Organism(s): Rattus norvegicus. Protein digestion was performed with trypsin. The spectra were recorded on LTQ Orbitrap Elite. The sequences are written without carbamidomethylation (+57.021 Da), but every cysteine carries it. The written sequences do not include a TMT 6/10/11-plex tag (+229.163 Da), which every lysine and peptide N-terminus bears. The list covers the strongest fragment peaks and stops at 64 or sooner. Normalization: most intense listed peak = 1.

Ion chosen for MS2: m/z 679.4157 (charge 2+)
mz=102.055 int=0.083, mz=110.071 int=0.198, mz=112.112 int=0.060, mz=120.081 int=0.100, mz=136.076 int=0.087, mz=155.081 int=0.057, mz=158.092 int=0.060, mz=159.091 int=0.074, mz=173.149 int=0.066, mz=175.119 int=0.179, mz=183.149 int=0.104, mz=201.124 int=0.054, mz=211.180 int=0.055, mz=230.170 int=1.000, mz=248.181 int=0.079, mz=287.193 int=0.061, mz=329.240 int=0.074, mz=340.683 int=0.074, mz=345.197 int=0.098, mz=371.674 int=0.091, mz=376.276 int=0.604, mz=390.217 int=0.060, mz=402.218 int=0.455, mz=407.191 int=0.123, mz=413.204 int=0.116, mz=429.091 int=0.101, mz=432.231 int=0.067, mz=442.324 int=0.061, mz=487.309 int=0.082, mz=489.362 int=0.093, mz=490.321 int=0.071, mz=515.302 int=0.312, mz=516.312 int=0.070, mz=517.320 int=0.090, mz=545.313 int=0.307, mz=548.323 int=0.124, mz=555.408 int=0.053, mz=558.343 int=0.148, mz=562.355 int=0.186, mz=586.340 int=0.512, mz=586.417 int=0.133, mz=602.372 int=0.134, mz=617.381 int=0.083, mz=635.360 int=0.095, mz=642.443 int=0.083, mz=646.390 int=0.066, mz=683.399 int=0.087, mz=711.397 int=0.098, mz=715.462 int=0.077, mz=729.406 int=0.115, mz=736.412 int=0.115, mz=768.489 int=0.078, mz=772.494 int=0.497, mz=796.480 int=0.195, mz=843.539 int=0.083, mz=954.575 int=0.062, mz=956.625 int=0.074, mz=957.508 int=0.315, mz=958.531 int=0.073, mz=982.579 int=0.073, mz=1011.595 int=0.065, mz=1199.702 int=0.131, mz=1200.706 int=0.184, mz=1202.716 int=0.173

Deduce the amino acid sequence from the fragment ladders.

The precursor appears at m/z 679.4157 with charge 2+; its neutral mass is 1356.817 Da.

The y series is read from the C-terminus and starts from water plus a proton (19.018):
y1 376.276: +357.258 = K(+229.16)
y2 562.355: +186.079 = W
y4 772.494: +210.139 = possibly L/I + P
y5 843.539: +71.045 = A
y6 956.625: +113.086 = L/I
Whole peptide (MH+) minus the last y ion: 401.20 = possibly D + G, after taking off the terminal +229.16

b series, N-terminal residue first, counted from a proton (1.007):
b1 287.193: +286.186 = G with the terminal +229.16
b2 402.218: +115.025 = D
b3 515.302: +113.084 = L/I
b4 586.340: +71.038 = A
b5 683.399: +97.059 = P
b6 796.480: +113.081 = L/I
Step from the final b ion to the whole peptide (MH+ - H2O): 543.33 = possibly K(+229.16) + W

Peptide match GDLAPLWK; calc. mass 1356.817 Da. The masses do not tell L from I, so that choice is not read from the ladders.

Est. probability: 99%
Fragment assignments: 230.170 = whole tag, 376.276 = y1, 586.340 = b4, 772.494 = y4, 402.218 = b2, 515.302 = b3, 796.480 = b6, 562.355 = y2, 558.343 = a4, 683.399 = b5, 843.539 = y5, 487.309 = a3, 768.489 = a6, 159.091 = immonium W, 956.625 = y6, 287.193 = b1